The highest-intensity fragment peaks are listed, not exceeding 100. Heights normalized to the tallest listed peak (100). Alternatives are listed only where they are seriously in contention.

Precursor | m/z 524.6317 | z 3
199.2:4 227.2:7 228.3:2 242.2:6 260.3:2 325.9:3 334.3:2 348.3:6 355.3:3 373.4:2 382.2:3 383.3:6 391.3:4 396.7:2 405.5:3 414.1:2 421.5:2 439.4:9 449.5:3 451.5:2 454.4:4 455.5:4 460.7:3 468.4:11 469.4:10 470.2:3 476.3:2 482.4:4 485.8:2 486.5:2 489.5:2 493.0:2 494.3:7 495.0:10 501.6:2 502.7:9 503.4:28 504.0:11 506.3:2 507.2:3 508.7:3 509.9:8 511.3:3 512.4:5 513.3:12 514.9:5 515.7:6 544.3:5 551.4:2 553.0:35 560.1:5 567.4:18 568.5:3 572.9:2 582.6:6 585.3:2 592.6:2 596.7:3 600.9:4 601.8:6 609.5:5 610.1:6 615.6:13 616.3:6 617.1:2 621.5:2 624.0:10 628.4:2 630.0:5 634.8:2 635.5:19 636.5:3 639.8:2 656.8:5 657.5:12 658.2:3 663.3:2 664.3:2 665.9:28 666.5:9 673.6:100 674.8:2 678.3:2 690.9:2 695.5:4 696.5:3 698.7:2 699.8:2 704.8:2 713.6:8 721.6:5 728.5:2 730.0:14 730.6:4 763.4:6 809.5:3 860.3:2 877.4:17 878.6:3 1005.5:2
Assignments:
260.3 → y2
391.3 → y3
635.5 → y5
763.4 → y6
877.4 → y7
439.4 → y7++
1005.5 → y8
553.0 → y9++
665.9 → y11++
730.0 → y12++
355.3 → b3
468.4 → b4
567.4 → b5
695.5 → b6
809.5 → b7
503.4 → y8++ or y4-NH3
568.5 → b5 M+1
636.5 → y5 M+1
Best match: IKLLVQNQDEMLK (prob. 0.99)
Theoretical neutral mass: 1570.8753 Da; Error: -1.3 ppm; Intensity explained: 32%; Backbone bonds with an ion: 10 of 12; Measured neutral mass: 1570.873 Da

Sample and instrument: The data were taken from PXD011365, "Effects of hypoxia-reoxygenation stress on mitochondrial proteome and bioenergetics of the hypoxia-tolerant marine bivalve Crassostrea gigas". The biological source of the sample is Magallana gigas. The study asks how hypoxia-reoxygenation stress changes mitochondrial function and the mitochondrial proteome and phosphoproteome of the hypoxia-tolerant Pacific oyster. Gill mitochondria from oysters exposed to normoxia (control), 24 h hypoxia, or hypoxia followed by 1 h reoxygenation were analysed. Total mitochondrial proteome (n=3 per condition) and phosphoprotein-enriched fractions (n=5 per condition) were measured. Conditions of this sample: material: gill mitochondria. Digestion of the proteins employed trypsin. Fragmentation type: CID. Fragment masses are of low resolution, good to about 0.5 m/z.